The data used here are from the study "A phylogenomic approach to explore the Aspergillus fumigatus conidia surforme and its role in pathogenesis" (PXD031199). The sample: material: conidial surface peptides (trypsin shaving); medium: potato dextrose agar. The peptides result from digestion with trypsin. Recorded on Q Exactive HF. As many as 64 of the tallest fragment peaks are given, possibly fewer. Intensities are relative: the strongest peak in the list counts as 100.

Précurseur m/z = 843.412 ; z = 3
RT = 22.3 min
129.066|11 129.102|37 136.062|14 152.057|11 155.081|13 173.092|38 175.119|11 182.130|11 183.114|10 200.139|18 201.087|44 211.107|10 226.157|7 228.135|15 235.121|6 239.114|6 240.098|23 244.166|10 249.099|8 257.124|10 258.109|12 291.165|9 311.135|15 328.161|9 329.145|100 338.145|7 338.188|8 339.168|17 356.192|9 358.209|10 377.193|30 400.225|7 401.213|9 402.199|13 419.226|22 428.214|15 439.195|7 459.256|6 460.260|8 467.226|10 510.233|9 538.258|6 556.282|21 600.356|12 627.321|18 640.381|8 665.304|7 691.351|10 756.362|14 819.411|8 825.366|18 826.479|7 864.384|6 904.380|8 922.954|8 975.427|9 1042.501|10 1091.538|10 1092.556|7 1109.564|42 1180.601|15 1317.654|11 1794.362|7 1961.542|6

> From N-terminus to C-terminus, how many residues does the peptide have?
Its length is 23 residues.

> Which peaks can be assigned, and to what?
291.165  y3 +GSK
419.226  y4 +Q
627.321  y6 +AH
756.362  y7 +E
1109.564  y10 +PKQ
1180.601  y11 +A
1317.654  y12 +H
922.954  y17^2
201.087  b2 +AE
329.145  b3 +Q
428.214  b4 +V
556.282  b5 +Q
129.102  y1-H2O
401.213  y4-H2O
402.199  y4-NH3
1091.538  y10-H2O
1092.556  y10-NH3
1042.501  y19-NH3^2
311.135  b3-H2O
538.258  b5-H2O
173.092  a2
200.139  QV-CO internal
228.135  QV internal
240.098  EQ-H2O internal
257.124  QQ internal
258.109  EQ internal
328.161  QQA internal
338.145  AEH internal
356.192  QVQ internal
691.351  PKQEAH internal

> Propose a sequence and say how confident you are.
AEQVQQAQQAEHAPKQEAHQGSK
Match confidence: confident, 99%
Alternatives: none close

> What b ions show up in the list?
b2, b3, b4 and b5.

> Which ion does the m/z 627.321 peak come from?
m/z 627.321 is assigned as y6, that is, the last 6 residues (AHQGSK), charge 1+.

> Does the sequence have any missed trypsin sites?
1 (after K15).

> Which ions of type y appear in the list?
y3, y4, y6, y7, y10, y11, y12 and y17.